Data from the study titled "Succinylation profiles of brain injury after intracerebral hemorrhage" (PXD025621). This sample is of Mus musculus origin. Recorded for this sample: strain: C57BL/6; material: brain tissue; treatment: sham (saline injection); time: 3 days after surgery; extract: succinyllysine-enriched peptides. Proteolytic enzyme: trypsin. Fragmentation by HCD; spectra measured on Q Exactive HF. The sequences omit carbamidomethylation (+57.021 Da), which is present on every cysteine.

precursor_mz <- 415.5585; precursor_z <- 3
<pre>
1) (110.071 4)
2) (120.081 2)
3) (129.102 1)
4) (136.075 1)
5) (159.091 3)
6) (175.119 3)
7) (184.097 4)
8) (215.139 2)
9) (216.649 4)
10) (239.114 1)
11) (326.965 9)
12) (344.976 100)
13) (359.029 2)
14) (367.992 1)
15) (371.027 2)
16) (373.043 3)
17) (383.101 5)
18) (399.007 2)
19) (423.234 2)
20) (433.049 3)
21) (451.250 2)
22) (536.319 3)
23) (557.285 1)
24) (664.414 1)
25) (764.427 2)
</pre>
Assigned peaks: 110.071 imm. H, 120.081 imm. F, 175.119 y_1, 215.139 a_2, 423.234 y_3, 451.250 y_6(2+), 536.319 y_4, 557.285 y_8-H2O(2+), 764.427 y_5
Match: IETHK[+100.0160]LTFR 90%
Elemental formula: C56H89N15O17
Error: -1.9 ppm
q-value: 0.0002
From protein: Microtubule-associated protein tau (Mapt, P10637)
Residues: 663-671
Species: Mus musculus
Measured neutral mass: 1243.654 Da
Order not shown by the fragments: I1-T3, T7-F8